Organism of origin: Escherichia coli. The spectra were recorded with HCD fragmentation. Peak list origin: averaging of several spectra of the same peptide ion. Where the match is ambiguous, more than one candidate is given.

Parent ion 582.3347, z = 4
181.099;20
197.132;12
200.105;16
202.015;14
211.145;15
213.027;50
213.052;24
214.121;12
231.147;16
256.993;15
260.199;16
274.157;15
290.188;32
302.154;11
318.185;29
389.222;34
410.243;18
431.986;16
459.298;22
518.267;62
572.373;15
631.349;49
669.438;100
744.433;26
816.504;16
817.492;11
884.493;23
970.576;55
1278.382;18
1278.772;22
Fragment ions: int. AQ = 200.105; int. PL = 211.145; int. AAA = 214.121; y2 = 260.199; a2 = 290.188; int. PGF = 302.154; b2 = 318.185; b3 = 389.222; int. PLAQ = 410.243; y4 = 459.298; b4 = 518.267; y5 = 572.373; b5 = 631.349; y6 = 669.438; b6 = 744.433; y7 = 816.504; b8-H2O = 884.493; y9 = 970.576
Suggested sequence: (cam)-IFAELLTGLAAAQPGFPLAQLK
Confidence in the match: 0.99
PTMs: carbamidomethylation on the N-terminus
Bonds covered: 11 of 21
Organism: Escherichia coli